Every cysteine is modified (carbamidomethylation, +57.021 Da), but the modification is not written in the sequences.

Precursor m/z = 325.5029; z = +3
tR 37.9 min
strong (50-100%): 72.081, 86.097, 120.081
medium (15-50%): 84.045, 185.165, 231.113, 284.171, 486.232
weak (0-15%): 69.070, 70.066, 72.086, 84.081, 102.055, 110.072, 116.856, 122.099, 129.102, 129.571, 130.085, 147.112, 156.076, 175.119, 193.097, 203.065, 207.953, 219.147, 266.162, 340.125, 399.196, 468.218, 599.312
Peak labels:
72.081 immonium V
84.045 immonium E-H2O
84.081 immonium K-NH3
86.097 immonium L/I
102.055 a1+
110.072 immonium H
120.081 immonium F
129.102 y1-H2O+
130.085 y1-NH3+
147.112 y1+
203.065 SD internal
266.162 y2-H2O+
284.171 y2+
340.125 SDH internal
399.196 y3+
468.218 y4-H2O+
486.232 y4+
599.312 y5+
Peptide call: EFVISDHK
P(correct): 0.99
Modifications: none
Monoisotopic mass: 973.4869 Da
Mass error: -0.0 ppm
Intensity explained: 79%
Cleavages seen: 5 of 7
Order not fixed by the main ion series: E1-V3

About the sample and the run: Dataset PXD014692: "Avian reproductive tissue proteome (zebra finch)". The analysed material came from Taeniopygia guttata. Sample details: run type: fraction series; extract: RIPA buffer protein extract, SDS-PAGE in-gel tryptic digest. Protein cleavage by trypsin. Run on Q Exactive, fragmented with HCD.